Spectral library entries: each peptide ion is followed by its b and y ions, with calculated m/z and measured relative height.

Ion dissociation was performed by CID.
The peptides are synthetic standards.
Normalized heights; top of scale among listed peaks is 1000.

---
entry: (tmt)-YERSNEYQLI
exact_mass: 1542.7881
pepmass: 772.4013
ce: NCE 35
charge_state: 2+
mass: [393.234, 440.230, 504.751, 522.276, 586.283, 650.312, 665.350, 678.377, 706.854, 765.409, 879.452, 1008.495, 1022.527, 1151.569, 1171.558, 1299.617]
RelativeIntensity: [20, 30, 80, 40, 60, 1000, 10, 20, 580, 10, 20, 50, 40, 20, 60, 60]
annotation: ["b1", "b5 2+", "b6 2+", "b2", "b7 2+", "b8 2+", "y5", "b3", "b9 2+", "b4", "b5", "b6", "y8", "y9", "b7", "b8"]

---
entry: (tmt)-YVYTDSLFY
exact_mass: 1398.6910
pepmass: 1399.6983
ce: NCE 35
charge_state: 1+
mass: [393.234, 492.302, 655.365, 756.413, 871.440, 958.472, 1071.556, 1218.624]
RelativeIntensity: [20, 140, 160, 90, 800, 440, 810, 1000]
annotation: ["b1", "b2", "b3", "b4", "b5", "b6", "b7", "b8"]

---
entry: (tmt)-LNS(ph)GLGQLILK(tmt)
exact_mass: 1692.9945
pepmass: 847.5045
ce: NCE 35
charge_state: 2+
mass: [343.254, 376.276, 457.297, 489.360, 535.860, 602.444, 619.360, 624.296, 676.381, 681.317, 715.528, 794.401, 851.423, 900.608, 979.481, 1013.692, 1070.714, 1092.565, 1205.649, 1237.712, 1318.733, 1351.755]
RelativeIntensity: [270, 560, 190, 500, 20, 300, 260, 30, 60, 30, 250, 350, 20, 560, 150, 70, 1000, 150, 290, 90, 280, 70]
annotation: ["b1", "y1", "b2", "y2", "y8 2+", "y3", "y9 2+", "b3", "y10 2+", "b4", "y4", "b5", "b6", "y6", "b7", "y7", "y8", "b8", "b9", "y9", "b10", "y10"]

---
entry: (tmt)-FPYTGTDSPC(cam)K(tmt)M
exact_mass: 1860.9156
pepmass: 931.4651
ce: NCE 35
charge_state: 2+
mass: [377.239, 474.291, 507.316, 613.291, 637.355, 667.347, 694.823, 738.402, 743.349, 764.400, 795.424, 851.432, 856.940, 896.472, 966.459, 1011.498, 1067.506, 1098.531, 1124.528, 1225.575, 1355.614, 1388.639, 1485.692]
RelativeIntensity: [310, 20, 50, 10, 80, 40, 40, 90, 150, 310, 30, 1000, 240, 40, 100, 760, 60, 100, 200, 140, 20, 40, 720]
annotation: ["b1", "b2", "y2", "y9 2+", "b3", "y3", "y10 2+", "b4", "y11 2+", "y4", "b5", "y5", "b11 2+", "b6", "y6", "b7", "y7", "b8", "y8", "y9", "b10", "y10", "y11"]

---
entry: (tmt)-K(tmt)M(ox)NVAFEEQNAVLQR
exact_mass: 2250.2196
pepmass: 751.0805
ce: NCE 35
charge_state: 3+
mass: [416.262, 424.757, 474.291, 509.810, 515.330, 583.344, 647.865, 700.410, 712.386, 776.416, 828.469, 833.437, 868.956, 918.490, 957.511, 975.032, 1039.061, 1086.554, 1233.622, 1304.659]
RelativeIntensity: [667, 333, 667, 667, 333, 667, 1000, 667, 1000, 333, 667, 333, 667, 667, 1000, 333, 667, 667, 667, 667]
annotation: ["y3", "b3 2+", "b4 2+", "b5 2+", "y4", "b6 2+", "b7 2+", "y6", "b8 2+", "b9 2+", "y7", "b10 2+", "b11 2+", "b12 2+", "y8", "b13 2+", "b14 2+", "y9", "y10", "y11"]